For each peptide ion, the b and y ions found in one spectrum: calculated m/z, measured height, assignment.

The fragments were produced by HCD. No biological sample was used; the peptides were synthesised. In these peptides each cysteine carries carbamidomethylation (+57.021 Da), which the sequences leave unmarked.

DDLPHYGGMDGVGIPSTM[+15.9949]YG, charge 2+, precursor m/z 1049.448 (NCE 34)
239.103(17) [y(2)]
344.145(7) [b(3)]
386.138(32) [y(3)]
441.198(7) [b(4)]
487.186(15) [y(4)]
574.218(4) [y(5)]
578.257(38) [b(5)]
657.775(2) [b(13)²⁺]
671.271(100) [y(6)]
741.320(26) [b(6)]
784.355(2) [y(7)]
798.342(11) [b(7)]
855.363(10) [b(8)]
986.404(9) [b(9)]
1101.431(14) [b(10)]
1158.452(13) [b(11)]
1257.521(12) [b(12)]
1314.542(34) [b(13)]
1427.626(15) [b(14)]

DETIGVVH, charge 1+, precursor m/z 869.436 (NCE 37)
156.077(100) [y(1)]
245.077(38) [b(2)]
255.145(34) [y(2)]
346.124(26) [b(3)]
354.214(3) [y(3)]
411.235(8) [y(4)]
459.209(1) [b(4)]
516.230(10) [b(5)]
524.319(2) [y(5)]
615.298(1) [b(6)]

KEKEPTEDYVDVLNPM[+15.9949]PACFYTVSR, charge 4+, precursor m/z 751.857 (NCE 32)
175.119(12) [y(1)]
262.151(3) [y(2)]
357.195(1) [b(6)²⁺]
361.219(1) [y(3)]
386.240(3) [b(3)]
421.716(1) [b(7)²⁺]
462.267(8) [y(4)]
479.230(7) [b(8)²⁺]
515.282(9) [b(4)]
550.763(25) [y(9)²⁺]
560.761(10) [b(9)²⁺]
624.281(4) [y(10)²⁺]
625.330(13) [y(5)]
667.809(62) [b(11)²⁺]
672.807(29) [y(11)²⁺]
717.343(45) [b(12)²⁺]
772.399(14) [y(6)]
773.885(21) [b(13)²⁺]
830.907(36) [b(14)²⁺]
842.425(4) [b(7)]
932.429(25) [y(7)]
957.452(6) [b(8)]
1003.467(9) [y(8)]
1100.519(100) [y(9)]
1120.516(4) [b(9)]
1219.584(3) [b(10)]
1334.611(3) [b(11)]
1344.608(2) [y(11)]

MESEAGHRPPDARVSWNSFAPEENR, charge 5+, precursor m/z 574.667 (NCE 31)
175.119(9) [y(1)]
261.090(14) [b(2)]
289.162(10) [y(2)]
322.654(61) [y(5)²⁺]
348.122(3) [b(3)]
358.172(6) [y(6)²⁺]
418.204(13) [y(3)]
477.165(1) [b(4)]
540.923(2) [b(15)³⁺]
547.247(22) [y(4)]
554.938(2) [y(14)³⁺]
593.280(1) [y(15)³⁺]
602.950(2) [b(16)³⁺]
604.262(3) [b(11)²⁺]
625.283(2) [y(10)²⁺]
640.964(19) [b(17)³⁺]
644.300(100) [y(5)]
669.974(39) [b(18)³⁺]
710.016(5) [y(18)³⁺]
715.337(21) [y(6)]
718.997(2) [b(19)³⁺]
742.676(2) [b(20)³⁺]
755.702(1) [y(19)³⁺]
774.709(2) [y(20)³⁺]
775.027(4) [b(21)³⁺]
798.388(5) [y(21)³⁺]
831.903(5) [y(14)²⁺]
841.402(2) [y(22)³⁺]
862.405(4) [y(7)]
870.413(1) [y(23)³⁺]
949.437(2) [y(8)]
960.942(3) [b(17)²⁺]
995.436(9) [b(9)]
1004.458(9) [b(18)²⁺]
1207.516(2) [b(11)]

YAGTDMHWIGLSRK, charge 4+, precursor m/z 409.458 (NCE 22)
147.113(7) [y(1)]
235.108(31) [b(2)]
252.169(3) [y(4)²⁺]
280.679(7) [y(5)²⁺]
292.129(26) [b(3)]
332.863(2) [y(8)³⁺]
337.221(3) [y(6)²⁺]
376.543(28) [y(9)³⁺]
390.246(13) [y(3)]
414.885(7) [y(10)³⁺]
430.261(11) [y(7)²⁺]
448.568(28) [y(11)³⁺]
467.575(100) [y(12)³⁺]
491.254(54) [y(13)³⁺]
498.791(22) [y(8)²⁺]
503.330(9) [y(4)]
508.204(2) [b(5)]
560.352(47) [y(5)]
564.311(72) [y(9)²⁺]
621.824(74) [y(10)²⁺]
672.348(28) [y(11)²⁺]
673.436(4) [y(6)]
700.859(34) [y(12)²⁺]
859.515(3) [y(7)]

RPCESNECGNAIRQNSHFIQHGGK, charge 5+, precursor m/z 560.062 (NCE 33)
131.081(4) [y(3)²⁺]
147.113(10) [y(1)]
204.134(9) [y(2)]
207.600(11) [b(3)²⁺]
254.161(45) [b(2)]
261.156(20) [y(3)]
272.121(3) [b(4)²⁺]
315.637(4) [b(5)²⁺]
398.215(15) [y(4)]
414.192(34) [b(3)]
437.180(10) [b(7)²⁺]
462.246(13) [y(8)²⁺]
507.939(6) [y(13)³⁺]
526.273(11) [y(5)]
531.618(11) [y(14)³⁺]
543.234(39) [b(4)]
569.633(17) [y(15)³⁺]
588.640(100) [y(16)³⁺]
630.266(30) [b(5)]
639.357(18) [y(6)]
641.983(61) [y(17)³⁺]
684.998(14) [y(18)³⁺]
704.863(6) [y(12)²⁺]
744.309(27) [b(6)]
761.405(8) [y(13)²⁺]
786.426(24) [y(7)]
796.924(5) [y(14)²⁺]
873.352(12) [b(7)]
882.456(10) [y(16)²⁺]
962.471(7) [y(17)²⁺]

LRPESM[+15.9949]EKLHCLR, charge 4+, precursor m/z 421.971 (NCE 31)
135.600(1) [b(2)²⁺]
175.119(29) [y(1)]
224.620(11) [y(3)²⁺]
248.648(5) [b(4)²⁺]
270.192(53) [b(2)]
276.162(1) [y(6)³⁺]
288.203(25) [y(2)]
292.164(7) [b(5)²⁺]
293.150(32) [y(4)²⁺]
319.176(1) [y(7)³⁺]
349.692(18) [y(5)²⁺]
367.245(5) [b(3)]
368.188(5) [y(8)³⁺]
413.217(10) [b(10)³⁺]
413.739(30) [y(6)²⁺]
448.234(100) [y(3)]
466.560(6) [b(11)³⁺]
472.564(19) [y(11)³⁺]
478.261(34) [y(7)²⁺]
496.288(56) [b(4)]
504.255(7) [b(12)³⁺]
524.598(18) [y(12)³⁺]
550.792(5) [b(9)²⁺]
551.778(15) [y(8)²⁺]
583.320(26) [b(5)]
585.293(59) [y(4)]
595.294(13) [y(9)²⁺]
619.322(17) [b(10)²⁺]
659.816(5) [y(10)²⁺]
698.377(36) [y(5)]
730.355(3) [b(6)]
826.472(6) [y(6)]
859.398(3) [b(7)]
955.514(3) [y(7)]
987.493(1) [b(8)]

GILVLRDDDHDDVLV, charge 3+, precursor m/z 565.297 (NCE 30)
118.086(27) [y(1)]
171.113(4) [b(2)]
231.170(7) [y(2)]
284.197(3) [b(3)]
567.799(6) [b(10)²⁺]
625.312(5) [b(11)²⁺]
682.826(100) [b(12)²⁺]
732.360(40) [b(13)²⁺]
762.389(3) [y(13)²⁺]
788.902(8) [b(14)²⁺]
997.531(3) [b(9)]

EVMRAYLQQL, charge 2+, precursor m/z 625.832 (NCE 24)
132.102(15) [y(1)]
229.118(18) [b(2)]
260.160(42) [y(2)]
388.219(9) [y(3)]
496.255(22) [b(8)²⁺]
750.360(28) [b(6)]
863.444(62) [b(7)]
991.503(100) [b(8)]
1022.545(12) [y(8)]
1119.562(19) [b(9)]
1121.614(12) [y(9)]

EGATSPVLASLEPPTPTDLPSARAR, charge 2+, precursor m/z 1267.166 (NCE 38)
175.119(17) [y(1)]
187.071(4) [b(2)]
246.156(7) [y(2)]
258.108(4) [b(3)]
446.188(9) [b(5)]
641.349(13) [y(12)²⁺]
642.309(8) [b(7)]
657.379(13) [y(6)]
689.875(40) [y(13)²⁺]
755.393(7) [b(8)]
770.463(100) [y(7)]
1044.576(5) [y(20)²⁺]
1083.591(7) [y(10)]
1252.642(5) [b(13)]
1378.744(21) [y(13)]

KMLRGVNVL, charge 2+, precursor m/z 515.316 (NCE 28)
132.102(15) [y(1)]
231.170(12) [y(2)]
260.143(2) [b(2)]
343.213(1) [b(6)²⁺]
345.213(1) [y(3)]
373.227(1) [b(3)]
400.234(44) [b(7)²⁺]
449.768(100) [b(8)²⁺]
529.328(5) [b(4)]
586.349(1) [b(5)]
657.404(8) [y(6)]
685.418(12) [b(6)]
770.488(32) [y(7)]
799.461(41) [b(7)]
898.529(20) [b(8)]
901.529(47) [y(8)]